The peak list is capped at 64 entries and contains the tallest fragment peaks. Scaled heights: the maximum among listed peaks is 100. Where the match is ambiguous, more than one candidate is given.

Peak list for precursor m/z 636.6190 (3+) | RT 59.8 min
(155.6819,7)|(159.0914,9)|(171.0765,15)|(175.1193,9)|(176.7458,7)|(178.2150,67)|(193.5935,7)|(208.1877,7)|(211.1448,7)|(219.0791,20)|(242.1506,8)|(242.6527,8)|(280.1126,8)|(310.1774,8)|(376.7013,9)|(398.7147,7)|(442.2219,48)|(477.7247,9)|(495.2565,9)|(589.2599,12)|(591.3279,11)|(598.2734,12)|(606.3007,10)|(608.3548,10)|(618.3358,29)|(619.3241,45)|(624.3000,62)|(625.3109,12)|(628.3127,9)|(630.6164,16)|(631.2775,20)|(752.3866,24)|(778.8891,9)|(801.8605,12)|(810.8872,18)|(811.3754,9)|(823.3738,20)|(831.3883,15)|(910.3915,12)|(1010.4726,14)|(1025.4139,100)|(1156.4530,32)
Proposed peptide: DMWRAYSDMKEANYK [very strong, 99%]
Mods: none
Calculated monoisotopic mass: 1906.8342 Da
Bond coverage: 9 of 14
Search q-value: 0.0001
Observed mass: 1906.835 Da
Order not shown by the fragments: W3-R4, A5-S7, A12-N13, Y14-K15
Explained peaks: Imm-W = 159.0914; a2 = 219.0791; y2 = 310.1774; y6++ = 376.7013; y7++ = 442.2219; y4 = 495.2565; b4 = 589.2599; y14+++ = 598.2734; y5 = 624.3000; prec-H2O+++ = 630.6164; y6 = 752.3866; y13++ = 831.3883; b7 = 910.3915; b8 = 1025.4139; b9 = 1156.4530

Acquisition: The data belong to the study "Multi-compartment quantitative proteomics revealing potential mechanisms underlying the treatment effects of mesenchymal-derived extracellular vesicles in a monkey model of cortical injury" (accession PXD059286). The biological source of the sample is Macaca mulatta. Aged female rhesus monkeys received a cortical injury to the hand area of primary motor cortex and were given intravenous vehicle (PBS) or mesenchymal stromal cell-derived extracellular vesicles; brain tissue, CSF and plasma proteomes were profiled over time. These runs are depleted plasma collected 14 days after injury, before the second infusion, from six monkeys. Experimental condition: material: depleted plasma; health: cortical injury of primary motor cortex; time: 14 days after injury (before second infusion). Digest: trypsin. These are HCD spectra acquired on Orbitrap Fusion Lumos.